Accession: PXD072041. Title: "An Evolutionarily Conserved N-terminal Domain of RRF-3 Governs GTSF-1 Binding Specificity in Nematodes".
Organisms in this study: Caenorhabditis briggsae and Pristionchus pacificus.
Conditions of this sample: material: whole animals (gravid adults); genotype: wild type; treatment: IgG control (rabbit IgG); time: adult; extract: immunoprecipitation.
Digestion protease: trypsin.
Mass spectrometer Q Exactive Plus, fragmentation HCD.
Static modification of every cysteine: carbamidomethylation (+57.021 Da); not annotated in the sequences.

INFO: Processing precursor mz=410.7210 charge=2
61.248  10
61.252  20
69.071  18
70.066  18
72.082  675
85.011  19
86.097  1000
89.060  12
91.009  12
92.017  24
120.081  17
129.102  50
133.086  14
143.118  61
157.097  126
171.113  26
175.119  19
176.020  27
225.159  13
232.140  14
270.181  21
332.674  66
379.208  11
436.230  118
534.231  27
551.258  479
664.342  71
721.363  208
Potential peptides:
* VGIDNFR (99%)
Modifications: none; Formula: C36H57N11O11; Monoisotopic mass: 819.4239 Da; Error: +4.3 ppm; Matched intensity: 93%; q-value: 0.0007
Annotated peaks: immonium V at 72.08, immonium L/I at 86.10, immonium F at 120.08, a2 at 129.10, int. GI-CO at 143.12, b2 at 157.10, int. GI at 171.11, y1 at 175.12, b3 at 270.18, y5^2 at 332.67, y3 at 436.23, y4-NH3 at 534.23, y4 at 551.26, y5 at 664.34, y6 at 721.36